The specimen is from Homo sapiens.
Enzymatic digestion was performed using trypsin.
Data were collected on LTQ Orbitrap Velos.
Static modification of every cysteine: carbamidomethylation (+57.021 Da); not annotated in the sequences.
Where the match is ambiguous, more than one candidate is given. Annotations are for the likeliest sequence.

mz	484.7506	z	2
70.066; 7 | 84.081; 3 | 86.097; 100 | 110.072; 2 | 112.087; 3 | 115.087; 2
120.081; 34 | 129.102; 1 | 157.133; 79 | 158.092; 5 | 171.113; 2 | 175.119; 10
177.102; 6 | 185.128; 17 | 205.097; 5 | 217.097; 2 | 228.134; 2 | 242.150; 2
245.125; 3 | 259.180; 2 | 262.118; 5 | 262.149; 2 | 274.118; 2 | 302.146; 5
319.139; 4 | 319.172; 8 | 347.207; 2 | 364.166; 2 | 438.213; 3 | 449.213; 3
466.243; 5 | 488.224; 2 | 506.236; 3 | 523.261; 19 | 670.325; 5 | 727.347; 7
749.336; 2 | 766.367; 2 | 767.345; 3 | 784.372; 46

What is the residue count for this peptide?
Length: 10 residues.

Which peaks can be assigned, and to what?
  175.119 y1 +R
  262.149 y2 +S
  319.172 y3 +G
  466.243 y4 +F
  523.261 y5 +G
  670.325 y6 +F
  727.347 y7 +G
  784.372 y8 +G
  185.128 b2 +AL
  242.150 b3 +G
  158.092 y1-NH3
  245.125 y2-NH3
  302.146 y3-NH3
  449.213 y4-NH3
  506.236 y5-NH3
  766.367 y8-H2O
  767.345 y8-NH3
  157.133 a2
  171.113 int LG
  177.102 int GF-CO
  205.097 int GF
  228.134 int LGG
  262.118 int GGF
  319.139 int GGFG
  86.097 imm L/I
  112.087 imm R-NH3
  120.081 imm F

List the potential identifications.
1) ALGGFGFGSR: 0.99

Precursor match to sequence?
The calculated value is m/z 484.7511, and the resulting error is -0.9 ppm.

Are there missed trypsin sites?
None present.

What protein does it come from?
Keratin, type II cytoskeletal 79 (KRT79, Q5XKE5), residues 84 to 93.